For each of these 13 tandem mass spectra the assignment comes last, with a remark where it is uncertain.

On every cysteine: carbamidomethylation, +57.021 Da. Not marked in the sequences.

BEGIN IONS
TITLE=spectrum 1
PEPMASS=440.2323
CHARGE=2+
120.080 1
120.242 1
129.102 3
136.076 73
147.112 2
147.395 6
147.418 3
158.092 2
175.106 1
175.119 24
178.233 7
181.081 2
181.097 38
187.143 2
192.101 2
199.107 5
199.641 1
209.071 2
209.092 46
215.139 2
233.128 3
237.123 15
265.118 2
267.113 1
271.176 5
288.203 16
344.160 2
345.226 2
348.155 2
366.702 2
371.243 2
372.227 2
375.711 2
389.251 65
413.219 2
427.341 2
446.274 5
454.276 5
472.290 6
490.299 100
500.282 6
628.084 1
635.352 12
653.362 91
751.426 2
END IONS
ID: EPYTTIR 98%
Chemical formula: C39H62N10O13; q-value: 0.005
Interpreted peaks:
y1	175.119
y2	288.203
y3	389.251
y4	490.299
y5	653.362
y6^2	375.711
y1-17	158.092
y2-17	271.176
y3-18	371.243
y3-17	372.227
y4-18	472.290
y5-18	635.352
y6-18^2	366.702
b2-18	209.092
a2	199.107
internal TI-28	187.143
internal TI	215.139
internal YT-28	237.123
internal YT	265.118
immonium Y	136.076

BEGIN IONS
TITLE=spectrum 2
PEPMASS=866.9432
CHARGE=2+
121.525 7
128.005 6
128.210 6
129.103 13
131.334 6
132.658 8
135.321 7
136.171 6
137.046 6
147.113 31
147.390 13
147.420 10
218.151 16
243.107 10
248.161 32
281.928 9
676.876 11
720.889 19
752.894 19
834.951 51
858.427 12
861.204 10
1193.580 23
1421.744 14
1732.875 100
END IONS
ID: not identified

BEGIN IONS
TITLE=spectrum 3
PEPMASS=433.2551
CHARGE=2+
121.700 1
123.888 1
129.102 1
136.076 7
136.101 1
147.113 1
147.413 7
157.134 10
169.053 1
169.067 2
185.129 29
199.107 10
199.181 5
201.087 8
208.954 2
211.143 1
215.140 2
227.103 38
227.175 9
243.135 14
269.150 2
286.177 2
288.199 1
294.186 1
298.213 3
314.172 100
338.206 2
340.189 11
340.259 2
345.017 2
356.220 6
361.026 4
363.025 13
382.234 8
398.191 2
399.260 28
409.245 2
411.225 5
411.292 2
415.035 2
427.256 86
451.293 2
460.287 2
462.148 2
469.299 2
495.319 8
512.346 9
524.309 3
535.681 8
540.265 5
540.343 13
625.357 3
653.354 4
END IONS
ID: no reliable match

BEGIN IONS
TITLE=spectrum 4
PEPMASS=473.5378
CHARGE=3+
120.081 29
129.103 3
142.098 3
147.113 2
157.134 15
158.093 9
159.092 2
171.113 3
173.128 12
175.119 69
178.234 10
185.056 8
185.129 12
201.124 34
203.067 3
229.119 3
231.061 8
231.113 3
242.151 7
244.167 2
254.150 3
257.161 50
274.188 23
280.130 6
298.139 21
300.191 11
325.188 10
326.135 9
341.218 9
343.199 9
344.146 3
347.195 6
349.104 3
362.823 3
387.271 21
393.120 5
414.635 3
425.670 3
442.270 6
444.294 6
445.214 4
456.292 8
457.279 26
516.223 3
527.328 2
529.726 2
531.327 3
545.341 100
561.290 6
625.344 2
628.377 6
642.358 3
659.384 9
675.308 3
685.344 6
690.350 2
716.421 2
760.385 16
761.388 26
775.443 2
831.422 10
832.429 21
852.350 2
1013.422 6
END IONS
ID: unassigned

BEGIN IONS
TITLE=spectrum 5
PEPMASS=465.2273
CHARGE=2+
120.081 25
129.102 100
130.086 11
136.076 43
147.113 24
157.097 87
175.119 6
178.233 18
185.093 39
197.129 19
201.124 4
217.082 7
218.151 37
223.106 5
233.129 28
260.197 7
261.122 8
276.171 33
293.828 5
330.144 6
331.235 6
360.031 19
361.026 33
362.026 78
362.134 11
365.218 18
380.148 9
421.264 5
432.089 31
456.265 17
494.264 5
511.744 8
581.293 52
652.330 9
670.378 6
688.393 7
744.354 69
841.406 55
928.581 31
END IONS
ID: none found

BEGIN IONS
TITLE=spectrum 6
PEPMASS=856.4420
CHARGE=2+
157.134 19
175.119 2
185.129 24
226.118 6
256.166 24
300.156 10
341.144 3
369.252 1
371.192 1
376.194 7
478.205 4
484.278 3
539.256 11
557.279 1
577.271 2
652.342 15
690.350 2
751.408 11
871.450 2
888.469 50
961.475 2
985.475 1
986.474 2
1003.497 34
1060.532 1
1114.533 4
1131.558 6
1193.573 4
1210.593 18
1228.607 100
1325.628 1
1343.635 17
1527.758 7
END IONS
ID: no peptide assigned

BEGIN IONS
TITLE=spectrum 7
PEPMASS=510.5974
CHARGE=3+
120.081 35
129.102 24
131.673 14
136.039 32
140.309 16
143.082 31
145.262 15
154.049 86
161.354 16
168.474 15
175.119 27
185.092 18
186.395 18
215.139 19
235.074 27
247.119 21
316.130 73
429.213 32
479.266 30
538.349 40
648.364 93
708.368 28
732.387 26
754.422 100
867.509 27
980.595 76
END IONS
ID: unidentified

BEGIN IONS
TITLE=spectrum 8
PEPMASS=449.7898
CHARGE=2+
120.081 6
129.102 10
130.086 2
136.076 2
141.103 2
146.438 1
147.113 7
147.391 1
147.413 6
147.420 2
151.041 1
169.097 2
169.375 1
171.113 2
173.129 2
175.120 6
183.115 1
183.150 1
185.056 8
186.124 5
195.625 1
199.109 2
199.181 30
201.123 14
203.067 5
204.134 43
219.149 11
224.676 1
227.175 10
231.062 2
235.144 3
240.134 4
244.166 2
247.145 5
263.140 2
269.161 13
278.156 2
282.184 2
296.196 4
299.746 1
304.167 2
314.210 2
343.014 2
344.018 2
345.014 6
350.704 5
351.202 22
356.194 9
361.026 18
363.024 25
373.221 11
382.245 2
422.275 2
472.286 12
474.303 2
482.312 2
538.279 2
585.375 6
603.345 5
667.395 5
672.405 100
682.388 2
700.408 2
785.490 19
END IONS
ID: ILSIVPTR 95%
Chemical formula: C41H75N11O11; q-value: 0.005
Interpreted peaks:
y1	175.120
y3	373.221
y4	472.286
y5	585.375
y6	672.405
y7	785.490
b2	227.175
b3	314.210
y3-17	356.194
b3-18	296.196
a2	199.181
internal PT-28	171.113
internal LS-28	173.129
internal LS-18	183.115
internal PT	199.109
internal LS	201.123

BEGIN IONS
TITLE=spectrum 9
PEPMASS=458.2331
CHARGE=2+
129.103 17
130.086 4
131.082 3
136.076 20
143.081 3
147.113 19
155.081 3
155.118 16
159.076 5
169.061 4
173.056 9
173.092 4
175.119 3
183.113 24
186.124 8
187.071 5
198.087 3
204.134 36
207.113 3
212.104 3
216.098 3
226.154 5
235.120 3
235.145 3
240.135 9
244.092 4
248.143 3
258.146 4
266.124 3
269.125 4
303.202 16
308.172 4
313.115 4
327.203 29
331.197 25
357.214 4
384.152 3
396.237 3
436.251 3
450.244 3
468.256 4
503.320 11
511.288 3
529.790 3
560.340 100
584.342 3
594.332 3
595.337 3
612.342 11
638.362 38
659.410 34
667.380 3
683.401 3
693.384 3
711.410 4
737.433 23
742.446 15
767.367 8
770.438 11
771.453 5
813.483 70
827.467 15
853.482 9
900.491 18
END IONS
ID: no reliable match

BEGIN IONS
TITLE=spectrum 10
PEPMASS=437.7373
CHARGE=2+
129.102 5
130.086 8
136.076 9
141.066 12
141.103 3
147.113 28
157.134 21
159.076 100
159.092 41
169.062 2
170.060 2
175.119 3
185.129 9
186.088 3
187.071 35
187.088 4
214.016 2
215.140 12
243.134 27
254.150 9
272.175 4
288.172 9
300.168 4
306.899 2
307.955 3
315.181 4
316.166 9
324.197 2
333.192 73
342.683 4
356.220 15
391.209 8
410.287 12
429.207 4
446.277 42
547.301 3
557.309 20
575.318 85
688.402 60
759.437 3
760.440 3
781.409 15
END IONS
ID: DAIELWK 95%
Chemical formula: C41H63N9O12; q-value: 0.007
Interpreted peaks:
y1	147.113
y2	333.192
y3	446.277
y4	575.318
y5	688.402
y6	759.437
b2	187.071
y1-18	129.102
y1-17	130.086
y2-18	315.181
y2-17	316.166
y4-18	557.309
b2-18	169.062
a2	159.076
internal AI-28	157.134
internal AI	185.129
internal IE-28	215.140
internal IE	243.134
internal LW-28	272.175
internal LW	300.168
internal IEL	356.220
immonium W	159.092

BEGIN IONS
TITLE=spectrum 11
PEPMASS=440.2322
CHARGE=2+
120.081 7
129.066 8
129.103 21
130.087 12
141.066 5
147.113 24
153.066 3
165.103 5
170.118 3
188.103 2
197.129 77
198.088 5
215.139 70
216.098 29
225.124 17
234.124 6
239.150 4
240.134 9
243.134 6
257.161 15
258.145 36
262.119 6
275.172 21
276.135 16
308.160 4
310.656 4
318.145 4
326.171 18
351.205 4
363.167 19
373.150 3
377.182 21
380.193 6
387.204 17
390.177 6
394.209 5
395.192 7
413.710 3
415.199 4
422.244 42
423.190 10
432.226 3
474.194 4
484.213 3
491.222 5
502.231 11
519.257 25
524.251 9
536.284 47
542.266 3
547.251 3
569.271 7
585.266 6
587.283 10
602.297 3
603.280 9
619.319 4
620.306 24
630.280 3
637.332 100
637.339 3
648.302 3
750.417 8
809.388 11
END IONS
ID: ELTNFQK 98%
Chemical formula: C39H62N10O13; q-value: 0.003; From protein: Oligomycin sensitivity conferral protein (LOC113498303, A0A7E5W0L8); Protein's organism: Trichoplusia ni
Interpreted peaks:
y1	147.113
y2	275.172
y3	422.244
y4	536.284
y5	637.332
y6	750.417
b2	243.134
y1-18	129.103
y1-17	130.087
y2-18	257.161
y2-17	258.145
y4-17	519.257
y5-18	619.319
y5-17	620.306
y5-17^2	310.656
b2-18	225.124
b3-18	326.171
b5-18	587.283
a2	215.139
internal TN-28	188.103
internal TN-18	198.088
internal TN	216.098
internal NF-28	234.124
internal NF	262.119
internal FQ	276.135
internal TNF	363.167
internal NFQ	390.177
immonium F	120.081

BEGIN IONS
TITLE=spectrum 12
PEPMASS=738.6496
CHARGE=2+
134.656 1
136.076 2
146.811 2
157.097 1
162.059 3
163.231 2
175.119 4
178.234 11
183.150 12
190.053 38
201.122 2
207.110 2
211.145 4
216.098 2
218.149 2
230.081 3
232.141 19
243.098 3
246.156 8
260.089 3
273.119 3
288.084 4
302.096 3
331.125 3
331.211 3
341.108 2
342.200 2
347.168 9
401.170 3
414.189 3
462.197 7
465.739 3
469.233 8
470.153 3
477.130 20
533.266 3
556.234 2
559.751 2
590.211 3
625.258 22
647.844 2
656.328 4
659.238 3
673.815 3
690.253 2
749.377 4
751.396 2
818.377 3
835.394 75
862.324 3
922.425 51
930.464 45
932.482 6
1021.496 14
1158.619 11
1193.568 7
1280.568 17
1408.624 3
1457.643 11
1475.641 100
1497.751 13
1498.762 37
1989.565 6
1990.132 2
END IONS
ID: not identified

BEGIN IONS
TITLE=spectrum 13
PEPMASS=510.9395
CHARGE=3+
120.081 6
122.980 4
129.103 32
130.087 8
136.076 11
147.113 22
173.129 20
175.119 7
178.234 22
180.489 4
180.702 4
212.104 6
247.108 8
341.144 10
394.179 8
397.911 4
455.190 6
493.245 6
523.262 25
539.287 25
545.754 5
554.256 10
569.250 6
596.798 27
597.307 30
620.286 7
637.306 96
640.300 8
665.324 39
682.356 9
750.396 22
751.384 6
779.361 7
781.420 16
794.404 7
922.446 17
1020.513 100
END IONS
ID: VKPNENVINGQYR 98%
Chemical formula: C66H107N21O21; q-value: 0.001; From protein: Mothers against decapentaplegic homolog (LOC113500333, A0A7E5W9L1); Protein's organism: Trichoplusia ni
Interpreted peaks:
y1	175.119
y4	523.262
y5	637.306
y6	750.396
b6	682.356
b7	781.420
b11^2	597.307
y5-17	620.286
b6-17	665.324
internal PN	212.104
internal PNE	341.144
internal PNEN	455.190
internal PNENV	554.256
immonium Y	136.076

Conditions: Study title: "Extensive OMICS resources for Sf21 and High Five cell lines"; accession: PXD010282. Organisms in this study: Spodoptera frugiperda and Trichoplusia ni. The sample was digested using trypsin. The software merged each recognised isotope cluster into one peak at charge 1.